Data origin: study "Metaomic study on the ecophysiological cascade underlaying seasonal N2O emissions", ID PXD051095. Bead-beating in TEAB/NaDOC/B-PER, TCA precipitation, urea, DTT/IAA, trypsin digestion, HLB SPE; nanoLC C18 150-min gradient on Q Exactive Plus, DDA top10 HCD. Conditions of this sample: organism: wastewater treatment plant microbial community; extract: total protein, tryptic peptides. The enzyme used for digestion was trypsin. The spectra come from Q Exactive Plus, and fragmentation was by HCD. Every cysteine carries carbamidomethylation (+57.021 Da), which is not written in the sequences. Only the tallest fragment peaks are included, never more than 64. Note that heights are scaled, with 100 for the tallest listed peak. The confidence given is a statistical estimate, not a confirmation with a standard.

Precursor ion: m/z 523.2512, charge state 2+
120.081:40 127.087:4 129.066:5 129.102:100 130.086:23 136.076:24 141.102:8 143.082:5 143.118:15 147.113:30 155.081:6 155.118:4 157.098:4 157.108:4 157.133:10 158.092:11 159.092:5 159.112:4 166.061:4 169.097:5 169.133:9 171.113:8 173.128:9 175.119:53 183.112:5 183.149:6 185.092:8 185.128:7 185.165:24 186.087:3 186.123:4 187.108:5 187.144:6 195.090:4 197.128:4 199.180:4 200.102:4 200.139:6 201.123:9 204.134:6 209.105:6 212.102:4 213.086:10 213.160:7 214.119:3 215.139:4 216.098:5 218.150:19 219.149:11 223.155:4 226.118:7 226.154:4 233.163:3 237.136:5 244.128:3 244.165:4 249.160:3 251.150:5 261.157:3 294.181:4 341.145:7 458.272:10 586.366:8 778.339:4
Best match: VAPDQMADAK
Posterior probability: 90%
Formula: C43H72N12O16S; Calculated monoisotopic mass: 1044.4910 Da; Error: -3.0 ppm; Cleavages seen: 4 of 9; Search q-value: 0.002; Residues the ladder does not order: V1-A2, D4-D8
Peaks accounted for:
- y1-18, 129.102
- y1-17, 130.086
- a2, 143.118
- y1, 147.113
- b2, 171.113
- y2-18, 200.139
- y2-17, 201.123
- y2, 218.150
- y7, 778.339